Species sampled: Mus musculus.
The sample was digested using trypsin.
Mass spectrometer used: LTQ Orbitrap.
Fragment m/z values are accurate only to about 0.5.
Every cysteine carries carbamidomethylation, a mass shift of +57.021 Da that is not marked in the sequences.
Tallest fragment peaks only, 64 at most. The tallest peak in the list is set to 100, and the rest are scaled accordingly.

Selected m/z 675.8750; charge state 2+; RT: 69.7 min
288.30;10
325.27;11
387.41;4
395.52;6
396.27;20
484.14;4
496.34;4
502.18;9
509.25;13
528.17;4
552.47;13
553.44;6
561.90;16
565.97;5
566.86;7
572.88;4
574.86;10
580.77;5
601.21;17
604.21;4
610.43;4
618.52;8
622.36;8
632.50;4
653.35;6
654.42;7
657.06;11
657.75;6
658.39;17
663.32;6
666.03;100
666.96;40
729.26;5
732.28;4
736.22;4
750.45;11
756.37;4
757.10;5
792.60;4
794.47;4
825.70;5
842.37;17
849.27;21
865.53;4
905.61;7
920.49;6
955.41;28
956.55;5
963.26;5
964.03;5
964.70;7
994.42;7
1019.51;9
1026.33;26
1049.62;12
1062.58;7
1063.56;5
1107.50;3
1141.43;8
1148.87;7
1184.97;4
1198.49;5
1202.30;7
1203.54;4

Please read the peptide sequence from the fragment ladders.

Precursor m/z 675.8750 at 2+ works out to 1349.735 Da neutral mass.

y series, reading in from the C-terminus, initial value water plus a proton (19.018):
y 325.27: +306.25 = a gap, left open
y 396.27: +71.00 = A
y 509.25: +112.98 = L/I
y 622.36: +113.11 = L/I
y 750.45: +128.09 = K/Q
y 849.27: +98.82 = V
y 920.49: +71.22 = A
y 1049.62: +129.13 = E
Step from the final y ion to the whole peptide (MH+): 301.12 = a gap that may be D + W (this step gives no order)

Starting from a proton (1.007), the b series reads from the N-terminus:
b 502.18: +501.17 = a gap, left open
b 601.21: +99.03 = V
b 729.26: +128.05 = K/Q
b 842.37: +113.11 = L/I
b 955.41: +113.04 = L/I
b 1026.33: +70.92 = A
b 1141.43: +115.10 = D
b 1198.49: +57.06 = G
How far from the last b ion to MH+ minus water? 134.24 = a gap, left open

Combined: [301.12 Da]EAV(K/Q)LLADG[134.24 Da]. These steps give only the mass of each gap. L = Leu or Ile.

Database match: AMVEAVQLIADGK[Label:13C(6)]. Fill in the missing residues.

301.12 = AMV (calculated 301.146)
134.24 = K[Label:13C(6)] (calculated 134.115)
Total: 1349.732 Da calculated, 1349.735 Da from the precursor.

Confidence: 0.99
Ion assignments: y3 +DGK[Label:13C(6)] 325.27 | y4 +A 396.27 | y5 +I 509.25 | y6 +L 622.36 | y7 +Q 750.45 | y8 +V 849.27 | y9 +A 920.49 | y10 +E 1049.62 | y11(2+) +V 574.86 | b5 502.18 | b6 +V 601.21 | b7 +Q 729.26 | b8 +L 842.37 | b9 +I 955.41 | b10 +A 1026.33 | b11 +D 1141.43 | b12 +G 1198.49 | b5-H2O 484.14 | b9+i 956.55